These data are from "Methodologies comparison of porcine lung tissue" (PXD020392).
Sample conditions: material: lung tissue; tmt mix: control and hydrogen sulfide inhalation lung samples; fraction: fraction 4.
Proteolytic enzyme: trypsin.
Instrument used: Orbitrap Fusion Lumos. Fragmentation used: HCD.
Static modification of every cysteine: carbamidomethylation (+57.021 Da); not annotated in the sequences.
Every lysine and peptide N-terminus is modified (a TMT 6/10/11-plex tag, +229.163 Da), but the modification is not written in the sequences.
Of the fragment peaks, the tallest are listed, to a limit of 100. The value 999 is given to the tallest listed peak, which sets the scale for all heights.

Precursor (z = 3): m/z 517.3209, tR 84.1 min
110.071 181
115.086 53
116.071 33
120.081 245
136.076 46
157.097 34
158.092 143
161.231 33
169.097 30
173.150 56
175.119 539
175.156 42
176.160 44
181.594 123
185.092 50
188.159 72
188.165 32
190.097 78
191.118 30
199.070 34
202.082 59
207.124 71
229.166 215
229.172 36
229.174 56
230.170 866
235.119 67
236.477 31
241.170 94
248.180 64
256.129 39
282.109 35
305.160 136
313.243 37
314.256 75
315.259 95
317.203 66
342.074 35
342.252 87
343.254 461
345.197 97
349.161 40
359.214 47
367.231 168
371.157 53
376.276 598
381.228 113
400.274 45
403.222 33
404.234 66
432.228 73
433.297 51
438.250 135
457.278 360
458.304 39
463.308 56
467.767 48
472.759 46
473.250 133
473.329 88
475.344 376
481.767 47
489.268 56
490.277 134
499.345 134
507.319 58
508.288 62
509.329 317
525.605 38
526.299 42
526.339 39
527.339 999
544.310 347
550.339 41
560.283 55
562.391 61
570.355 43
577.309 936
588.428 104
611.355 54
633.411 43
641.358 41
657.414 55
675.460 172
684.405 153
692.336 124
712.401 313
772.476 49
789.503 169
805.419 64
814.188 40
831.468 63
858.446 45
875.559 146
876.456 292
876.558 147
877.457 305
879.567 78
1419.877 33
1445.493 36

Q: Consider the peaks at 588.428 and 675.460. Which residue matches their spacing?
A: Gap: 87.032 | Match: serine (S) | Residue mass: 87.032

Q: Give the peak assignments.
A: 110.071 [Imm-H]; 230.170 [whole tag]; 315.259 [a1]; 343.254 [b1]; 349.161 [int(PHN)]; 376.276 [y1]; 381.228 [b5 2+]; 438.250 [b6 2+]; 472.759 [b7-H2O 2+]; 473.250 [b7-NH3 2+]; 475.344 [y2]; 481.767 [b7 2+]; 499.345 [a3]; 509.329 [b3-H2O]; 527.339 [b3]; 588.428 [y3]; 675.460 [y4]; 772.476 [y5-NH3]; 789.503 [y5]

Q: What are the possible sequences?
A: LPSPHNSLVK (very high)

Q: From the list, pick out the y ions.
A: y1, y2, y3, y4 and y5.

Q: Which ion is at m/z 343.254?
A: That's b1 at m/z 343.254, in other words the first residue (L), charge 1+.

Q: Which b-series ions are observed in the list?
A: b1, b3, b5, b6 and b7.

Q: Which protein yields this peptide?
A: von Willebrand factor (VWF, Q28833), residues 122 to 131; the same sequence is also encoded elsewhere (other genes: 14).